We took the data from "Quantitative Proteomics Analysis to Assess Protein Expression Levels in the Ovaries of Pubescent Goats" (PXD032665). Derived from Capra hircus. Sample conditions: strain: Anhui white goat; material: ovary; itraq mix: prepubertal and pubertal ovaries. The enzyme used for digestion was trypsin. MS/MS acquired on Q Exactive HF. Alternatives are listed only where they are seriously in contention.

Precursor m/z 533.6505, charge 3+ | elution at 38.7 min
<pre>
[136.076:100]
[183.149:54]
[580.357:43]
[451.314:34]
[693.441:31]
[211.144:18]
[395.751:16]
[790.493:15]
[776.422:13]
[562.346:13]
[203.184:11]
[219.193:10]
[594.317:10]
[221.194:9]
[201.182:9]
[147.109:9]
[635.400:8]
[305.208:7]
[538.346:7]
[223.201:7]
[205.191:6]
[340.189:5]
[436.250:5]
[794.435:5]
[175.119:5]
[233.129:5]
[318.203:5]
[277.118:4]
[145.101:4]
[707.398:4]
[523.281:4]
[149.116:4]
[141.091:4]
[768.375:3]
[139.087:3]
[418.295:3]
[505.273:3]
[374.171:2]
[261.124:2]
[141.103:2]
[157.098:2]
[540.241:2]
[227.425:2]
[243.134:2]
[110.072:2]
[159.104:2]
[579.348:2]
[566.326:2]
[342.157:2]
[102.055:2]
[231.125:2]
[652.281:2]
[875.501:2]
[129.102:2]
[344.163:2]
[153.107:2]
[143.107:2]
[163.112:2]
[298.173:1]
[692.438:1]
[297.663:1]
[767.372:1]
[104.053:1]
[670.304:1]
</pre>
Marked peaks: E immonium 102.055, M immonium 104.053, Y immonium 136.076, internal IP-CO 183.149, internal IP 211.144, internal LE 243.134, intact tag 305.208, y4^2 395.751, b1 436.250, y1 451.314, y2-H2O 562.346, y2 580.357, y3 693.441, y4 790.493
Plausible peptides:
- [+304.2054]-MIPYPLEK[+304.2054] (probable)
Mods: an iTRAQ 8-plex tag on the N-terminus and an iTRAQ 8-plex tag on K8
Monoisotopic mass: 1597.9363 Da
Mass error: -4.1 ppm
Intensity explained: 63%
Measured neutral mass: 1597.930 Da
Order taken from the database: I2-Y4